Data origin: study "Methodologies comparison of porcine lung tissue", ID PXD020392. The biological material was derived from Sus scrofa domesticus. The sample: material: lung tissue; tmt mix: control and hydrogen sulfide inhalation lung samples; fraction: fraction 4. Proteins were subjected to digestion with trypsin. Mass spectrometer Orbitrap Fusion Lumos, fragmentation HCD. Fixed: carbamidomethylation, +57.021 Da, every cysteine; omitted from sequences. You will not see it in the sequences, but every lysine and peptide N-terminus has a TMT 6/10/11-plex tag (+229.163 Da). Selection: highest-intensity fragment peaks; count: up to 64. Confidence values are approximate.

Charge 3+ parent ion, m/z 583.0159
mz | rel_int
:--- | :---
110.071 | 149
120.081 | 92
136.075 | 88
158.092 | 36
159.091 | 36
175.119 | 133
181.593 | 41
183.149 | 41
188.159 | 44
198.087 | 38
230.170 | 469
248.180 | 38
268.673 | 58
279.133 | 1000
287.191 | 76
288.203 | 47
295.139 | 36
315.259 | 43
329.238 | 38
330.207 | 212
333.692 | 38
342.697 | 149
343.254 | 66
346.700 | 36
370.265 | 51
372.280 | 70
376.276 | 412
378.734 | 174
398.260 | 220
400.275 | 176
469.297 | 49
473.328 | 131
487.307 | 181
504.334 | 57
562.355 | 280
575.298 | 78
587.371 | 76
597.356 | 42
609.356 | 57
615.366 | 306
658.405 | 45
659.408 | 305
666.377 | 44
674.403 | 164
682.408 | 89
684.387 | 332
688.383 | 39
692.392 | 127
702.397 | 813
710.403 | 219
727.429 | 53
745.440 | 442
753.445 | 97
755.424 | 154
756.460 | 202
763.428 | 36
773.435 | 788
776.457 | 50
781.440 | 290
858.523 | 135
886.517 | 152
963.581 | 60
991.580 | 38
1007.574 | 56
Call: PAPGGTAPLPPWK, very strong
Mods: only the fixed ones
Molecular formula: C78[13C]8H133N17[15N]2O19
Precursor mass error: +1.4 ppm
Share of listed intensity explained: 41%
Backbone bonds with an ion: 8 of 12
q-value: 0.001
Precursor neutral mass: 1746.026 Da
Residues the ladder does not order: P1-A2, P3-G5, P8-L9
Peak annotations: 376.28: y1 +K; 562.36: y2 +W; 659.41: y3 +P; 330.21: y3²⁺; 756.46: y4 +P; 378.73: y4²⁺; 398.26: b2 +PA; 609.36: b5 +PGG; 710.40: b6 +T; 781.44: b7 +A; 991.58: b9 +PL; 702.40: y12-NH3²⁺; 692.39: b6-H2O; 763.43: b7-H2O; 370.27: a2; 682.41: a6; 753.45: a7; 963.58: a9; 159.09: imm. W; 230.17: whole tag